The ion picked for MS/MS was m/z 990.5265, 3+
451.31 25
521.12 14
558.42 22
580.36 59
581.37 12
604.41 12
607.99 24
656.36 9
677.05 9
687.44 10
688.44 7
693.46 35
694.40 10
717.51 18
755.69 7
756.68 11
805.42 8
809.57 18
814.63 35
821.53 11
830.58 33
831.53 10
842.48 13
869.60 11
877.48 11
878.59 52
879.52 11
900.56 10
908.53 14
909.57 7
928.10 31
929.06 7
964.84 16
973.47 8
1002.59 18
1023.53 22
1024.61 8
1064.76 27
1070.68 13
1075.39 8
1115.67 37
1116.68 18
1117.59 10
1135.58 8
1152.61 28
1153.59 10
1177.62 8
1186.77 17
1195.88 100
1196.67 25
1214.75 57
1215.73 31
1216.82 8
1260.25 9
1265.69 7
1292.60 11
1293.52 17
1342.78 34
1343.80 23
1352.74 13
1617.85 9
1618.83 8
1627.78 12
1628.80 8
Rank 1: [TMTpro]-AVELLGDIVQN[Deamidated]C[Carbamidomethyl]SLEDSQIEK[TMTpro] - 0.95; else [TMTpro]-AVELLGDIVQ[Deamidated]NC[Carbamidomethyl]SLEDSQIEK[TMTpro] - 0.05
Localization is not certain.
Chemical formula: C115[13C]14H215N27[15N]4O45S
Backbone bonds with an ion: 16 of 20
Source protein: Cytochrome b-c1 complex subunit 1, mitochondrial (UQCRC1, P31930)
Species: Homo sapiens
Order not fixed by the main ion series: A1-E3, G6-D7, N11-C12
Annotated peaks, assuming the first:
* 451.31 = y1
* 580.36 = y2
* 581.37 = y2 isotope
* 604.41 = b3
* 607.99 = b9++
* 677.05 = y9++
* 693.46 = y3
* 694.40 = y3 isotope
* 717.51 = b4
* 805.42 = y11-H2O++
* 809.57 = b12++
* 814.63 = y11++
* 821.53 = y4
* 830.58 = b5
* 831.53 = b5 isotope
* 869.60 = y12-H2O++ or b6-H2O
* 878.59 = y12++
* 900.56 = b14-H2O++
* 908.53 = y5
* 928.10 = y13++
* 1002.59 = b7
* 1023.53 = y6
* 1024.61 = y6 isotope
* 1070.68 = y16++
* 1075.39 = b17++
* 1115.67 = b8
* 1116.68 = b8 isotope
* 1135.58 = y7-NH3
* 1152.61 = y7
* 1153.59 = y7 isotope
* 1186.77 = a9 or b19-H2O++
* 1195.88 = b19++
* 1214.75 = b9
* 1215.73 = b9 isotope
* 1260.25 = b20++
* 1265.69 = y8
* 1342.78 = b10
* 1343.80 = b10 isotope
* 1352.74 = y9
* 1617.85 = b12
* 1618.83 = b12 isotope
* 1627.78 = y11
* 1628.80 = y11 isotope

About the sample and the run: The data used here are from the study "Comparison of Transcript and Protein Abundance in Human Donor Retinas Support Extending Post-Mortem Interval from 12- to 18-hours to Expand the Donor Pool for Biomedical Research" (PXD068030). The sample originates from Homo sapiens. The protein sample was treated with trypsin for digestion. Acquired on Orbitrap Eclipse with CID. Low-resolution MS/MS; allow 0.5 m/z on fragment masses.